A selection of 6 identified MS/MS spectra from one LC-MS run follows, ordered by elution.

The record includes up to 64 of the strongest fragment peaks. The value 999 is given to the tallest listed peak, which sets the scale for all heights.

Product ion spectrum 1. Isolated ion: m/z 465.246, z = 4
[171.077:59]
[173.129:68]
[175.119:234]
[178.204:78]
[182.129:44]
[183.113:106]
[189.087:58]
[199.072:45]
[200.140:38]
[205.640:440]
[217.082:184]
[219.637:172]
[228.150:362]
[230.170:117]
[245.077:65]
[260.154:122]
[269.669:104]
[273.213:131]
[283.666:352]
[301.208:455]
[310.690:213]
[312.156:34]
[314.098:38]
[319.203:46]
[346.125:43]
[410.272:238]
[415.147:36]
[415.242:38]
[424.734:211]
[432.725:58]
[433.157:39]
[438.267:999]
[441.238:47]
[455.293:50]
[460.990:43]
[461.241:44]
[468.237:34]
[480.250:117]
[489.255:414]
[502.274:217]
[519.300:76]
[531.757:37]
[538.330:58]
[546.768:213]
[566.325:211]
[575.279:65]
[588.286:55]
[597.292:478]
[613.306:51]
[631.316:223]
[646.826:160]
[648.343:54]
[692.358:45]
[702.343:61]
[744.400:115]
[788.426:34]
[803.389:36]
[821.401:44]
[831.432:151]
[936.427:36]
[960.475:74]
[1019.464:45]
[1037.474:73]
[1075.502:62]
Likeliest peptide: (+229.16)-AHQVTDESLESTRR
Confidence: very strong, 99%
Labelled peaks: 175.119: y1; 519.300: y4; 260.154: y4^2; 648.343: y5; 424.734: y7^2; 489.255: y8^2; 546.768: y9^2; 597.292: y10^2; 646.826: y11^2; 301.208: b1; 438.267: b2; 219.637: b2^2; 566.325: b3; 283.666: b3^2; 441.238: b6^2; 415.242: y3-NH3; 502.274: y4-NH3; 631.316: y5-NH3; 744.400: y6-NH3; 831.432: y7-NH3; 960.475: y8-NH3; 480.250: y8-H2O^2; 1075.502: y9-NH3; 588.286: y10-H2O^2; 702.343: y12-NH3^2; 432.725: b6-NH3^2; 273.213: a1; 410.272: a2; 538.330: a3; 460.990: precursor-NH3^4; 171.077: int. ST-H2O; 189.087: int. ST; 199.072: int. TD-H2O; 217.082: int. TD; 245.077: int. DE; 346.125: int. TDE; 433.157: int. TDES; 230.170: intact tag; 461.241: precursor-NH3^4 13C

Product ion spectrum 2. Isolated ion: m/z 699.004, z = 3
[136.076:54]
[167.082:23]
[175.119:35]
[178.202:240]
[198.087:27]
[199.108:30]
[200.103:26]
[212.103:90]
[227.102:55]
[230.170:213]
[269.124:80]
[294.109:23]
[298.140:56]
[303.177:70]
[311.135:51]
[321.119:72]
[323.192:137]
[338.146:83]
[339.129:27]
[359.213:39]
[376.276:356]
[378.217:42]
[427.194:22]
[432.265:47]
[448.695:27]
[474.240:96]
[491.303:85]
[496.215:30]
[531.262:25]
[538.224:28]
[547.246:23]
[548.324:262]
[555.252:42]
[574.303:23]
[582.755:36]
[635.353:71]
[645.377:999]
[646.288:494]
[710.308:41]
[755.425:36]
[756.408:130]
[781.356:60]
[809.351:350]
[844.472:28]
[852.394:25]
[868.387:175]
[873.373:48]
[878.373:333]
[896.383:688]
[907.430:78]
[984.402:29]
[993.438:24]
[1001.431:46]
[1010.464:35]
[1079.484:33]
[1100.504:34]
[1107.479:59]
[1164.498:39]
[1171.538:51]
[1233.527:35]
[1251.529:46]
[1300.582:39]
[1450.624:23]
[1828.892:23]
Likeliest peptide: (+229.16)-EDGDYSPNGSAQPGDK(+229.16)
Confidence: very strong, 99%
Labelled peaks: 376.276: y1; 491.303: y2; 548.324: y3; 645.377: y4; 323.192: y4^2; 844.472: y6; 359.213: b1; 474.240: b2; 531.262: b3; 646.288: b4; 809.351: b5; 896.383: b6; 993.438: b7; 1107.479: b8; 1164.498: b9; 1251.529: b10; 1450.624: b12; 755.425: y5-H2O; 756.408: y5-NH3; 378.217: y5-H2O^2; 878.373: b6-H2O; 1233.527: b10-H2O; 781.356: a5; 868.387: a6; 1079.484: a8; 200.103: int. AQ; 212.103: int. PN; 269.124: int. PNG; 427.194: int. PNGSA; 555.252: int. PNGSAQ; 136.076: immonium Y; 230.170: intact tag

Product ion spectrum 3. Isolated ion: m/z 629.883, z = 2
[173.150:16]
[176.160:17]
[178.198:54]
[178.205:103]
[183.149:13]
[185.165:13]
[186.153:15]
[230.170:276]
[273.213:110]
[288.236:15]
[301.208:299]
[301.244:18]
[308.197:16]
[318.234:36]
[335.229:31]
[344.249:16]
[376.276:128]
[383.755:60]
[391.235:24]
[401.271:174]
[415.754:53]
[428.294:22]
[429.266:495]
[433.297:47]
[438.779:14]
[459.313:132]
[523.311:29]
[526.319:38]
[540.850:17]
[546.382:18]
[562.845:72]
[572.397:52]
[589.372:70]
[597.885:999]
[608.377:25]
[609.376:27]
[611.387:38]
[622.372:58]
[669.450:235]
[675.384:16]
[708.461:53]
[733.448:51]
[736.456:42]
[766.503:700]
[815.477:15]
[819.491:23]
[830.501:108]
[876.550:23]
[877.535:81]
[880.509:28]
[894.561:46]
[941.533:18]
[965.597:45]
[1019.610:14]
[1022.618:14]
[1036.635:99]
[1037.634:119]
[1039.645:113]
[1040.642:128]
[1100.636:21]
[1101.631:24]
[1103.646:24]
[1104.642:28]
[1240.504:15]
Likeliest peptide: (+229.16)-AQPPLM(+15.99)K(+229.16)
Confidence: very strong, 98%
Labelled peaks: 376.276: y1; 523.311: y2; 733.448: y4; 830.501: y5; 415.754: y5^2; 301.208: b1; 429.266: b2; 526.319: b3; 736.456: b5; 459.313: y2-CH4SO; 572.397: y3-CH4SO; 669.450: y4-CH4SO; 766.503: y5-CH4SO; 383.755: y5-CH4SO^2; 894.561: y6-CH4SO; 941.533: y6-NH3; 819.491: b6-CH4SO; 273.213: a1; 401.271: a2; 708.461: a5; 597.885: precursor-CH4SO^2; 308.197: int. PPL; 230.170: intact tag

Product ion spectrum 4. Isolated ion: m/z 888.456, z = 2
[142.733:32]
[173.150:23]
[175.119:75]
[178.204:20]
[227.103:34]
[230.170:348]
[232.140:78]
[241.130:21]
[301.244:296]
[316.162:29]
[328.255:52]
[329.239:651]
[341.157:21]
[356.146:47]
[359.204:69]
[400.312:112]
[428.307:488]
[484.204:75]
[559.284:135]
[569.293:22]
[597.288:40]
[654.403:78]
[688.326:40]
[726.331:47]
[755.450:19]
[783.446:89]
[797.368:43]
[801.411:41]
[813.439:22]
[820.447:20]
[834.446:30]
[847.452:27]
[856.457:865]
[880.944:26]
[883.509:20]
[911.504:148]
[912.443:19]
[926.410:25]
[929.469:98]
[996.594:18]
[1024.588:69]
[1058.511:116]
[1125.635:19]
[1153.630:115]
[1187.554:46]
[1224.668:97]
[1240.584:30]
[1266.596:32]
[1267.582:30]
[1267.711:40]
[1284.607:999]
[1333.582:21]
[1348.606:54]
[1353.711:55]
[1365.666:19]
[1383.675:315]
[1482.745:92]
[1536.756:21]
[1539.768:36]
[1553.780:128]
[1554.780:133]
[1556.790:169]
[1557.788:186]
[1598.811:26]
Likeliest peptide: (+229.16)-VVPEEQLEAETM(+15.99)R
Confidence: very strong, 99%
Labelled peaks: 175.119: y1; 1348.606: y11; 329.239: b1; 428.307: b2; 654.403: b4; 783.446: b5; 911.504: b6; 1024.588: b7; 1153.630: b8; 1224.668: b9; 1353.711: b10; 359.204: y3-CH4SO; 559.284: y5-CH4SO; 688.326: y6-CH4SO; 801.411: y7-CH4SO; 929.469: y8-CH4SO; 1058.511: y9-CH4SO; 1187.554: y10-CH4SO; 1284.607: y11-CH4SO; 1383.675: y12-CH4SO; 301.244: a1; 400.312: a2; 755.450: a5; 883.509: a6; 996.594: a7; 1125.635: a8; 856.457: precursor-CH4SO^2; 356.146: int. PEE; 484.204: int. PEEQ; 597.288: int. PEEQL; 726.331: int. PEEQLE; 230.170: intact tag

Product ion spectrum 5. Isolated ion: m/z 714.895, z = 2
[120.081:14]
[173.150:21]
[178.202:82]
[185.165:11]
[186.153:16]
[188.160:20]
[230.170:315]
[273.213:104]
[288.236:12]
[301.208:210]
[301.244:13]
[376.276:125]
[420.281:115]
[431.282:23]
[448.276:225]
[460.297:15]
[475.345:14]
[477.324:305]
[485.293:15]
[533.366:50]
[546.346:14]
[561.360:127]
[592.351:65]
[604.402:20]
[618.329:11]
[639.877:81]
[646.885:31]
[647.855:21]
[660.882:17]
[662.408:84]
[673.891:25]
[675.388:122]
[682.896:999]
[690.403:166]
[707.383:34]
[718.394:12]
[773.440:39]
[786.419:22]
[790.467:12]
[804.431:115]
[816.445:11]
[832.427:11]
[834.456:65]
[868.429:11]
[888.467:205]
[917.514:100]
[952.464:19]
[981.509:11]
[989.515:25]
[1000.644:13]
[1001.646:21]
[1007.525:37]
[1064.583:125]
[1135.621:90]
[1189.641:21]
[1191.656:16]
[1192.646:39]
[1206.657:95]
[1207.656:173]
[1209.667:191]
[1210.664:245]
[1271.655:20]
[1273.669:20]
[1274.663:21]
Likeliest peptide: (+229.16)-AFLEM(+15.99)DTK(+229.16)
Confidence: very strong, 99%
Labelled peaks: 376.276: y1; 477.324: y2; 592.351: y3; 868.429: y5; 981.509: y6; 301.208: b1; 448.276: b2; 561.360: b3; 690.403: b4; 952.464: b6; 460.297: y2-NH3; 675.388: y4-CH4SO; 804.431: y5-CH4SO; 917.514: y6-CH4SO; 1064.583: y7-CH4SO; 773.440: b5-CH4SO; 888.467: b6-CH4SO; 989.515: b7-CH4SO; 273.213: a1; 420.281: a2; 533.366: a3; 662.408: a4; 682.896: precursor-CH4SO^2; 120.081: immonium F; 230.170: intact tag

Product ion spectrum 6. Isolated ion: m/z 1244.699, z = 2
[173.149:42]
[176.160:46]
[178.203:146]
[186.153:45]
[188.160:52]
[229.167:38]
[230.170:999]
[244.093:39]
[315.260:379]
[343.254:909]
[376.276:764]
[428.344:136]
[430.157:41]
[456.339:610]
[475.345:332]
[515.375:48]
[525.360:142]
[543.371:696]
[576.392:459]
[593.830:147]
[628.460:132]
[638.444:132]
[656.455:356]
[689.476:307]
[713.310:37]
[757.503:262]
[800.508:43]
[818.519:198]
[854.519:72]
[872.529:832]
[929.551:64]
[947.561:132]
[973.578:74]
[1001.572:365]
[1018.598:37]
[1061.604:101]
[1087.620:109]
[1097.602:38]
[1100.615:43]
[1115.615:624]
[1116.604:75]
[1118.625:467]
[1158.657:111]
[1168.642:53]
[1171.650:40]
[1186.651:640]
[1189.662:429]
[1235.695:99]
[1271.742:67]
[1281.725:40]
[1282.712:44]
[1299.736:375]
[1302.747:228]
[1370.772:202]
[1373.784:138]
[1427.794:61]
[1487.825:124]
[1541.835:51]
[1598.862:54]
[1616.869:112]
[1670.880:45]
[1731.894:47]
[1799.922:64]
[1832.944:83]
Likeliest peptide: (+229.16)-LISLTDENALAGNEELTVK(+229.16)
Confidence: very strong, 99%
Labelled peaks: 376.276: y1; 475.345: y2; 576.392: y3; 689.476: y4; 818.519: y5; 947.561: y6; 1061.604: y7; 1118.625: y8; 1189.662: y9; 1302.747: y10; 1373.784: y11; 1487.825: y12; 1616.869: y13; 1731.894: y14; 1832.944: y15; 343.254: b1; 456.339: b2; 543.371: b3; 656.455: b4; 757.503: b5; 872.529: b6; 1001.572: b7; 1115.615: b8; 1186.651: b9; 1299.736: b10; 1370.772: b11; 1427.794: b12; 1541.835: b13; 1670.880: b14; 1799.922: b15; 800.508: y5-H2O; 929.551: y6-H2O; 1100.615: y8-H2O; 1171.650: y9-H2O; 1598.862: y13-H2O; 525.360: b3-H2O; 638.444: b4-H2O; 854.519: b6-H2O; 1097.602: b8-H2O; 1168.642: b9-H2O; 1281.725: b10-H2O; 1282.712: b10-NH3; 315.260: a1; 428.344: a2; 515.375: a3; 628.460: a4; 973.578: a7; 1087.620: a8; 1158.657: a9; 1271.742: a10; 1235.695: precursor-H2O^2; 244.093: int. EN; 430.157: int. DENA; 230.170: intact tag

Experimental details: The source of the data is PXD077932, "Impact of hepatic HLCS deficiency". The sample analysed here came from Mus musculus. Study of how liver-specific loss of the biotin ligase Hlcs, which removes all biotin-dependent carboxylation, changes the liver proteome. Livers of 24 h fasted Hlcs floxed mice injected with eGFP (control) or iCre virus were pooled in one TMT 10-plex set and fractionated into 24 fractions. Experimental condition: run type: fraction series; material: liver; genotype: Hlcs floxed; time: 24 h fasted; tmt mix: eGFP-injected control and iCre-injected Hlcs liver knockout; fraction: 5. Proteins were subjected to digestion with trypsin. The spectra come from Orbitrap Fusion Lumos, and fragmentation was by HCD.